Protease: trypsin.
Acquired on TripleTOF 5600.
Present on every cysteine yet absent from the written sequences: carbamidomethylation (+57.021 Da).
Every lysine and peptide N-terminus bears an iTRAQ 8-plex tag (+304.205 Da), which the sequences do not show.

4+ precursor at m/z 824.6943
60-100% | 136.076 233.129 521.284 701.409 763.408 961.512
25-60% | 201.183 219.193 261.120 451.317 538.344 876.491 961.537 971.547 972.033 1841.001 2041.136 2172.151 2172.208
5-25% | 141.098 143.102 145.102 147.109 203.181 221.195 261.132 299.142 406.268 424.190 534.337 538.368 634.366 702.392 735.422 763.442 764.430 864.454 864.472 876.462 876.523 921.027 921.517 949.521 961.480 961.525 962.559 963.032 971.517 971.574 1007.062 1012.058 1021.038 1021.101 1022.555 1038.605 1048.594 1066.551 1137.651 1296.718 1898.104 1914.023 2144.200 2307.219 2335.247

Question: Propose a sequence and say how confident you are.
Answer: TDLEIPIAIRPTSETVMYPYYSK
Match probability: 0.99

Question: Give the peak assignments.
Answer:
Y immonium: 136.076
internal-YP-28: 233.129
internal-YP: 261.120
y1: 451.317
b2: 521.284
y2: 538.344
b3: 634.366
y3: 701.409
b4: 763.408
y4: 864.472
b5: 876.491
b14^2: 921.027
y5: 961.525
b15-17^2: 963.032
b15^2: 971.547
b16-18^2: 1012.058
b14: 1841.001
b16: 2041.136
b17: 2172.208
b18: 2335.247